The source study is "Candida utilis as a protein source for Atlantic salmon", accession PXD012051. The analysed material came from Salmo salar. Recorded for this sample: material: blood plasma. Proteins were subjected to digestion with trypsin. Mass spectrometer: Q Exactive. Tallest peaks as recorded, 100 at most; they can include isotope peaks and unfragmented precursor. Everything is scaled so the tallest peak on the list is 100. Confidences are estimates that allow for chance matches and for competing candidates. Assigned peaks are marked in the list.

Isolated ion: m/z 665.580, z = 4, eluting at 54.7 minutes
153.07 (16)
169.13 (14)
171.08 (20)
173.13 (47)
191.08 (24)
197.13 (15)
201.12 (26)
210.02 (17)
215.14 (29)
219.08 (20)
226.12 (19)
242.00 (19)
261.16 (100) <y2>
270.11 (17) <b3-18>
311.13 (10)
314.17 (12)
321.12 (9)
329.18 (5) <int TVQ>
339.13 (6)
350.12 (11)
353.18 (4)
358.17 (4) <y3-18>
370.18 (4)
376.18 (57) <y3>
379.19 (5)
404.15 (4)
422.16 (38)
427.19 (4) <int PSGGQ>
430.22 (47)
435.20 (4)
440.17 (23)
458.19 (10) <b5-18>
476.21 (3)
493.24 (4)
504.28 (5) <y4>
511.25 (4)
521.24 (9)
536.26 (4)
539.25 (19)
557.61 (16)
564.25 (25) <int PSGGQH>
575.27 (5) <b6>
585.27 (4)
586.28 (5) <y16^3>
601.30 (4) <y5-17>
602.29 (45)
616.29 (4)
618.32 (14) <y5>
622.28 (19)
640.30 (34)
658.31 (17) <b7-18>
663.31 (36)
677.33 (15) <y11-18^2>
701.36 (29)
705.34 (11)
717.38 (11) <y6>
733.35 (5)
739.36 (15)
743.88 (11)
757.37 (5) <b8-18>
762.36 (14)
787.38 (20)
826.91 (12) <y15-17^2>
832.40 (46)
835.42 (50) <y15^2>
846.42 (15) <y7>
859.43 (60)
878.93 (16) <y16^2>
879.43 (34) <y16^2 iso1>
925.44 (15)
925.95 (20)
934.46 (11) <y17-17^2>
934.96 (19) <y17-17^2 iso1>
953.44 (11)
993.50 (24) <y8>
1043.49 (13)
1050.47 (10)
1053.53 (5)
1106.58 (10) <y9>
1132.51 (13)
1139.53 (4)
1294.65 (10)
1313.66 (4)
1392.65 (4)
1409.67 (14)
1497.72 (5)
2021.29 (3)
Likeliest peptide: EGTSTVTVQSPSGGQHLFEVNKN(+0.98)NK
Estimated confidence: 0.85
Other contenders: EGTSTVTVQSPSGGQHLFEVNKNN(+0.98)K (0.05)
Modifications: deamidation on N23 | Molecular formula: C112H179N33O42 | Explained intensity: 33% | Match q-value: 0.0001 | Observed mass: 2658.291 Da